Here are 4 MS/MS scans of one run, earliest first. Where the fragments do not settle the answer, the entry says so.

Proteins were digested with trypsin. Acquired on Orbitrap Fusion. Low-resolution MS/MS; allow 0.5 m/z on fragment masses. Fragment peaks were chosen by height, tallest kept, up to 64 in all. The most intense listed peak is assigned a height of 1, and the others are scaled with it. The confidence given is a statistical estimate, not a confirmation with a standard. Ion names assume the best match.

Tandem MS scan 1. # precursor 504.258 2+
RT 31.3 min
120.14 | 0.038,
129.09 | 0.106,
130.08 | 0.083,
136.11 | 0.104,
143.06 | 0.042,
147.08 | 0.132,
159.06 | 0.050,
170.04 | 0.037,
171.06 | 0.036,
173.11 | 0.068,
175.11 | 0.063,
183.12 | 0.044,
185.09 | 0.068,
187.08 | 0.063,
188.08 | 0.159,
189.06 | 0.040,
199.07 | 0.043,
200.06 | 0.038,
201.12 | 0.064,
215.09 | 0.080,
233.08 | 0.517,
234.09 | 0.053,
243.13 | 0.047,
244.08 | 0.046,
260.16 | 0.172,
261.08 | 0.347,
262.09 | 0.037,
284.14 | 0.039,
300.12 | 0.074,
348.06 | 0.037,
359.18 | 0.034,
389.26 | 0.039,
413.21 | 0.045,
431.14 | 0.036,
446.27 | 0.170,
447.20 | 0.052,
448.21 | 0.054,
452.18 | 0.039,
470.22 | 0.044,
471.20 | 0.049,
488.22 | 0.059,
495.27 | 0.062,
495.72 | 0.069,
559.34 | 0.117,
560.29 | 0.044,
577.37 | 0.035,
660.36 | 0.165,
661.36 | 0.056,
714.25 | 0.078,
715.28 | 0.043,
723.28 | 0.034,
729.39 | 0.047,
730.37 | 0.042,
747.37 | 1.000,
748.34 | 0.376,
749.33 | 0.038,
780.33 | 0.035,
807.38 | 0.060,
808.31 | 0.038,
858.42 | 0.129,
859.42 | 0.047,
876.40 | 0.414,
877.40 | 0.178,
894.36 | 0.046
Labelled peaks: 147.08 (y(1) +K); 260.16 (y(2) +L); 660.36 (y(6)); 747.37 (y(7) +S); 261.08 (b(2) +EM); 348.06 (b(3) +S); 447.20 (b(4) +V); 129.09 (y(1)-H2O); 729.39 (y(7)-H2O); 233.08 (a(2)); 495.27 (precursor-H2O²⁺)
Rank 1: EMSVVDSLK 35%; MTDELASLK 25%; MESVVDSLK 20%; something else 20%

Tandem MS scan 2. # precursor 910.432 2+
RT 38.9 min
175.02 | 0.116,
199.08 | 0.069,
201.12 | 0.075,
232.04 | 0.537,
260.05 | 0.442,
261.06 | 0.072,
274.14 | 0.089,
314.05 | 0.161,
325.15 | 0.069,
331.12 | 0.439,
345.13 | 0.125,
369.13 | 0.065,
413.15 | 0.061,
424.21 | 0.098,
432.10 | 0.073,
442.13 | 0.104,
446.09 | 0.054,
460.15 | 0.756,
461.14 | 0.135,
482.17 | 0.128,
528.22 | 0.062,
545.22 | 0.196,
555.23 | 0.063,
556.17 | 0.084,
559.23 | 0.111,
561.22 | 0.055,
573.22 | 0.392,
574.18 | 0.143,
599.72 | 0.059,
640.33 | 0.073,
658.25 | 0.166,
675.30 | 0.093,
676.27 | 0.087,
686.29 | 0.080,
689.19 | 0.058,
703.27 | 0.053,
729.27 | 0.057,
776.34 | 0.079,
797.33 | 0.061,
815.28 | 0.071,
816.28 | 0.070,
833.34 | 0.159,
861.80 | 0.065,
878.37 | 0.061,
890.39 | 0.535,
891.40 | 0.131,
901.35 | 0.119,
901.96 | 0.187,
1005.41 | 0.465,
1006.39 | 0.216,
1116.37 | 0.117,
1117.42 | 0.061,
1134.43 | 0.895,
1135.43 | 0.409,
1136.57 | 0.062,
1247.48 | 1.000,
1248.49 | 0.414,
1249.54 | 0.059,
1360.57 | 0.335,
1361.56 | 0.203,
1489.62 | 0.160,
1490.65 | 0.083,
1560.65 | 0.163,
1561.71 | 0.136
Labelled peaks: 175.02 (y(1) +R); 274.14 (y(2) +V); 331.12 (y(3) +G); 446.09 (y(4) +D); 689.19 (y(7) +EGG); 1116.37 (y(11)); 559.23 (y(11)²⁺); 1247.48 (y(12) +M); 1360.57 (y(13) +I); 1561.71 (y(15) +NS); 460.15 (b(4)); 573.22 (b(5) +I); 1489.62 (b(14)); 314.05 (y(3)-NH3); 442.13 (b(4)-H2O); 555.23 (b(5)-H2O); 556.17 (b(5)-NH3); 686.29 (b(6)-H2O); 345.13 (a(3)); 432.10 (a(4)); 545.22 (a(5)); 901.35 (precursor-H2O²⁺); 461.14 (b(4) iso1); 574.18 (b(5) iso1); 1117.42 (y(11) iso1); 1248.49 (y(12) iso1); 1361.56 (y(13) iso1); 1490.65 (b(14) iso1)
Rank 1: (pyro)-QM(ox)NSIMVRATEGGDGVR 80%; something else 20%

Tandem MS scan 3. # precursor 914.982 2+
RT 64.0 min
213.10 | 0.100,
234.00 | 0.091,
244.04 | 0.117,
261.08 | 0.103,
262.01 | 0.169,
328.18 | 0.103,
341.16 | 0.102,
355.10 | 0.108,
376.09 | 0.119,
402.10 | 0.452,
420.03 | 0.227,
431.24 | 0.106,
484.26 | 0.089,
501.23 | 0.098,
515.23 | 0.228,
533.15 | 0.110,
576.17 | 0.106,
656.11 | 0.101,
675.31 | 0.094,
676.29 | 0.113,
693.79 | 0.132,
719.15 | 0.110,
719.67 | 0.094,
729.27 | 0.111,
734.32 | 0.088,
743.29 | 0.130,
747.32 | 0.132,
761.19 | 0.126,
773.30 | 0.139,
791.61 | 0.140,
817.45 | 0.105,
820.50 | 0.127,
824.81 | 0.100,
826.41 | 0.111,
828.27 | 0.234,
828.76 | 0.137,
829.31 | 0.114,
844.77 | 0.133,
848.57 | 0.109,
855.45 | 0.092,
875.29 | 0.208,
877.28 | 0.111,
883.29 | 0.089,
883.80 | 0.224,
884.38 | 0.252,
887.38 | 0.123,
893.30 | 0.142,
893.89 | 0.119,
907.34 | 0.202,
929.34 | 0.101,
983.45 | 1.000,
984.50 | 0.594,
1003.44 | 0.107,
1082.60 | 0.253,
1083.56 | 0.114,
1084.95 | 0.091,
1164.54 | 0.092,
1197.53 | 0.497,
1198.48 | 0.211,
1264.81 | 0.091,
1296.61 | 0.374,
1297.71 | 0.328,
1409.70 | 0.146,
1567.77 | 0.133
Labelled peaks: 773.30 (y(7)); 983.45 (y(9) +PI); 1082.60 (y(10) +V); 1197.53 (y(11) +D); 1296.61 (y(12) +V); 1409.70 (y(13) +I); 1567.77 (y(15) +GT); 262.01 (b(2) +C(cam)T); 420.03 (b(4) +GT); 533.15 (b(5) +I); 747.32 (b(7) +VD); 328.18 (y(3)-NH3); 244.04 (b(2)-H2O); 402.10 (b(4)-H2O); 729.27 (b(7)-H2O); 828.27 (b(8)-H2O); 234.00 (a(2)); 719.15 (a(7)); 984.50 (y(9) iso1); 1083.56 (y(10) iso1); 1198.48 (y(11) iso1); 1297.71 (y(12) iso1)
Rank 1: C(cam)TGTIVDVPIGEELLGR 90%
Elemental formula: C78H133N21O27S | Monoisotopic mass: 1827.9400 Da | Matched intensity: 52% | Bonds covered: 7 of 16 | Order taken from the database: C1-T2, G3-T4, P9-I10, G11-R17

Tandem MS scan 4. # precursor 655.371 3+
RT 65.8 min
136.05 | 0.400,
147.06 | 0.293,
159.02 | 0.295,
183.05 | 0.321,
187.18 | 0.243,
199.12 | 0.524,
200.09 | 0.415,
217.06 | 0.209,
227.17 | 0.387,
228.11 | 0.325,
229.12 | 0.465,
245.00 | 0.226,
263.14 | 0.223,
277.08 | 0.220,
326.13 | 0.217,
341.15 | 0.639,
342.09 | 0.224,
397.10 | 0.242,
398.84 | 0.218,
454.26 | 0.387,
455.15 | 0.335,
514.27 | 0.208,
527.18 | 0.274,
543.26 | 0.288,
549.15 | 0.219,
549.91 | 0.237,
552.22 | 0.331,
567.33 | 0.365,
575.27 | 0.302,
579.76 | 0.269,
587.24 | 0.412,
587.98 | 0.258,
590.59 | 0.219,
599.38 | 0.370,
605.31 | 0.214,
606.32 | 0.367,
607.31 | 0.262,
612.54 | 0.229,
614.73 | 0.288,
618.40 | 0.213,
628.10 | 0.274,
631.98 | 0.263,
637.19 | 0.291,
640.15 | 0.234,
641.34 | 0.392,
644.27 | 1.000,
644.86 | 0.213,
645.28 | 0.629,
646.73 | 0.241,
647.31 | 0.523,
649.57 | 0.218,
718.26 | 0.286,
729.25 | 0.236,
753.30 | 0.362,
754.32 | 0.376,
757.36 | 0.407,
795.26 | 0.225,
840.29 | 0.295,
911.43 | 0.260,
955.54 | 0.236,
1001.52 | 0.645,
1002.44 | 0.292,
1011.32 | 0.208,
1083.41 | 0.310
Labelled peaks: 147.06 (y(1) +K); 587.24 (y(5)); 644.27 (y(6) +G); 757.36 (y(7) +L); 1001.52 (y(9) +DE); 606.32 (y(11)²⁺ +PI); 227.17 (b(2) +II); 341.15 (b(3) +N); 454.26 (b(4) +I); 567.33 (b(5) +I); 753.30 (b(7) +GE); 199.12 (a(2)); 649.57 (precursor-H2O³⁺); 1002.44 (y(9) iso1)
Rank 1: IINIIGEPIDELGPIETK 99%
Elemental formula: C89H150N20O29 | Monoisotopic mass: 1963.0878 Da | Matched intensity: 31% | Bonds covered: 10 of 17 | Order taken from the database: G6-E7, P8-I9, D10-E11, P14-T17